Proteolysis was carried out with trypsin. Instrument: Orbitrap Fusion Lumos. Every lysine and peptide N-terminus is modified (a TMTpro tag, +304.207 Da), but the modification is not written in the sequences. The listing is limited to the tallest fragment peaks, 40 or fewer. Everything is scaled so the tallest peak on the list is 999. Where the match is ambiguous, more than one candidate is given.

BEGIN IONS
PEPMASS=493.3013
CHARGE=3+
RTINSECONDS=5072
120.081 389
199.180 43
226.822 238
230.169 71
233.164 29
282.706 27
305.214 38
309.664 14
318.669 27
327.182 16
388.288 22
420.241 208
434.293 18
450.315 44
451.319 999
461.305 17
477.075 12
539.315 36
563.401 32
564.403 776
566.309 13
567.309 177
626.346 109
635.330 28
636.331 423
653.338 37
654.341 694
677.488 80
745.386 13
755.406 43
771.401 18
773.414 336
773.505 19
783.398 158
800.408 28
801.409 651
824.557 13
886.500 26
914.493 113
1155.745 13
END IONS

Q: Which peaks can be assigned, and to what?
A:
451.319	y1+
564.403	y2+
282.706	y2++
677.488	y3+
824.557	y4+
420.241	b1+
567.309	b2+
654.341	b3+
801.409	b4+
914.493	b5+
434.293	y1-NH3+
636.331	b3-H2O+
783.398	b4-H2O+
539.315	a2+
626.346	a3+
773.414	a4+
886.500	a5+
120.081	immonium F
305.214	tag ion

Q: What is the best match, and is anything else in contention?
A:
#1 DFSFIIK, probability 0.99

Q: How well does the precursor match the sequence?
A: The error is -1.1 ppm relative to the theoretical m/z of 493.3019.

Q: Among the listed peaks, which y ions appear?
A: y1, y2, y3 and y4.

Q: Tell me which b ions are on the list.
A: b1, b2, b3, b4 and b5.

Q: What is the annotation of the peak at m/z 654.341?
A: For m/z 654.341, the assignment is b3+: the first 3 residues (DFS), charge 1+.